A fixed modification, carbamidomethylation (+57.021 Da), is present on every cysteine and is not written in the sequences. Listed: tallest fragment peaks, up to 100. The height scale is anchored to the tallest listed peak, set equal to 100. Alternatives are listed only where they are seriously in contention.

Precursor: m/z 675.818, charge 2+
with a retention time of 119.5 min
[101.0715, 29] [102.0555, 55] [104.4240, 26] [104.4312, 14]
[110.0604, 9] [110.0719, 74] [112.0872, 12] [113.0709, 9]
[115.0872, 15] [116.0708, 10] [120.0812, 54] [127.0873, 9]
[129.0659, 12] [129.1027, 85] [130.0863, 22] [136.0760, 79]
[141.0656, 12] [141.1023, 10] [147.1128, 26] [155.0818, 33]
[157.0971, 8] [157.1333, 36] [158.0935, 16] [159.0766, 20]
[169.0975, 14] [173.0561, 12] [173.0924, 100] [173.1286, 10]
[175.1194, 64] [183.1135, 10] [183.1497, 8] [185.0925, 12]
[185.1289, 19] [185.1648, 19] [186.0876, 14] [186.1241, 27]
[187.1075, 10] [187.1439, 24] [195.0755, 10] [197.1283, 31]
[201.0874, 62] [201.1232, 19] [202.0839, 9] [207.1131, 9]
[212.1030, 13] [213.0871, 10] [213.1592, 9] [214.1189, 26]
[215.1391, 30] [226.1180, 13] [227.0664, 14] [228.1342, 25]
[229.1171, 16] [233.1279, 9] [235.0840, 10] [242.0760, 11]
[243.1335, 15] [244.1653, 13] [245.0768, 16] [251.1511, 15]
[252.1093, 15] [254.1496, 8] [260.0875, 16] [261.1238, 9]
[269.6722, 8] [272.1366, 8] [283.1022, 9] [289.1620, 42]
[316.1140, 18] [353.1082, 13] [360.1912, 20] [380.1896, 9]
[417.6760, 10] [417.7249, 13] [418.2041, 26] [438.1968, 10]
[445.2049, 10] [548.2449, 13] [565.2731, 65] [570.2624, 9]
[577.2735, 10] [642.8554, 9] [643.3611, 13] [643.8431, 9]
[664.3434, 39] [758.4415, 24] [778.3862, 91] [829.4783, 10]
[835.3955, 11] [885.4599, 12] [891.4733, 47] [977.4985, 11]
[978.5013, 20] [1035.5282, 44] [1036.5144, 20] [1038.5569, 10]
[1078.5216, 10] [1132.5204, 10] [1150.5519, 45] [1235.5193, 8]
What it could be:
#1 AEDGSINVFENR (0.99)
Modified residues: none
Calculated mass: 1349.6212 Da
Bonds covered: 10 of 11
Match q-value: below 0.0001
Protein match: Rieske [2Fe-2S] domain protein (L490_0006, A0ABR4RAM8)
Location: 86-97
Species: Bordetella bronchiseptica
Observed mass: 1349.621 Da
Order not fixed by the main ion series: A1-E2
Ions assigned: {"imm(E)": 102.0555, "imm(R-NH3)": 112.0872, "imm(F)": 120.0812, "y1-NH3": 158.0935, "a2": 173.0924, "y1": 175.1194, "b2": 201.0874, "internal DGS-H2O": 242.0760, "internal DGS": 260.0875, "y2-NH3": 272.1366, "y2": 289.1620, "b3": 316.1140, "y3": 418.2041, "y4-NH3": 548.2449, "y4": 565.2731, "y5": 664.3434, "y6": 778.3862, "y7": 891.4733, "y8": 978.5013, "y9": 1035.5282, "y10": 1150.5519}

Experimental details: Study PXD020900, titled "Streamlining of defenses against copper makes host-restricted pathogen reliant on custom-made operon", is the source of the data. Species: Bordetella bronchiseptica. The digestion used trypsin. These spectra were measured on Q Exactive.